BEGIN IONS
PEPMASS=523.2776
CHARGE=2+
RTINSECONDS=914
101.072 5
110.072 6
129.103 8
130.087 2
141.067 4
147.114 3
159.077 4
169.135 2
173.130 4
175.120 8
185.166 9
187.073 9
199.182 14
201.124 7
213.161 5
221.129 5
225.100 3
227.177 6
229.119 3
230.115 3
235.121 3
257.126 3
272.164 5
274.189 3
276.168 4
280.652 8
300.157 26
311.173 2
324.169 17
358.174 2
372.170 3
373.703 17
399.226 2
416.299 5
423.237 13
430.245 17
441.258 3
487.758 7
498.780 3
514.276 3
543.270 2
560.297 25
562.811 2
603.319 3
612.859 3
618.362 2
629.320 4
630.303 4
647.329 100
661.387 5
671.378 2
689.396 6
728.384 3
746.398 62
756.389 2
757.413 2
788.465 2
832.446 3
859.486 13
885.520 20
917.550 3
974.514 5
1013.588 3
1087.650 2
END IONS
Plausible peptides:
#1 ADIVSHFTR (prob. 0.99)
Modified residues: none; Formula: C46H72N14O14; Calculated mass: 1044.5352 Da; Mass error: +5.2 ppm; Share of listed intensity explained: 74%; Bond coverage: 8 of 8; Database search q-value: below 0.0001; Precursor neutral mass: 1044.541 Da
Interpreted peaks:
m/z 175.120: y1
m/z 276.168: y2
m/z 423.237: y3
m/z 560.297: y4
m/z 280.652: y4++
m/z 647.329: y5
m/z 324.169: y5++
m/z 746.398: y6
m/z 373.703: y6++
m/z 859.486: y7
m/z 430.245: y7++
m/z 974.514: y8
m/z 487.758: y8++
m/z 187.073: b2
m/z 300.157: b3
m/z 399.226: b4
m/z 543.270: y4-NH3
m/z 629.320: y5-H2O
m/z 630.303: y5-NH3
m/z 728.384: y6-H2O
m/z 159.077: a2
m/z 272.164: a3
m/z 514.276: precursor-H2O++
m/z 185.166: internal IV-CO
m/z 201.124: internal DI-CO
m/z 213.161: internal IV
m/z 225.100: internal SH
m/z 229.119: internal DI
m/z 372.170: internal SHF
m/z 110.072: H immonium
Probable co-eluting peptide: LIVTQQPVASDIRK, charge 3, m/z 523.31; its peaks: y1 147.114, b2 227.177, y3 416.299, y5 618.362, y6 689.396, y7 788.465, y8 885.520

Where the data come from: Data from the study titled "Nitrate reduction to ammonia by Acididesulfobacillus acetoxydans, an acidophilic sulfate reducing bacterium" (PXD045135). Organism: Acididesulfobacillus acetoxydans. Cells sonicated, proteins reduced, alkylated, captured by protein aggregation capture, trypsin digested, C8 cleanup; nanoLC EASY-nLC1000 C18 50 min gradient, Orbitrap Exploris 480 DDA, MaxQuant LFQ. Recorded for this sample: strain: DSM 29876; material: cells; medium: anoxic basal medium with glycerol and yeast extract; time: mid-exponential phase; treatment: nitrate as electron acceptor (20 mM nitrate). Proteolytic enzyme: trypsin. The peptide ions were fragmented by HCD; the mass spectrometer was Orbitrap Exploris 480.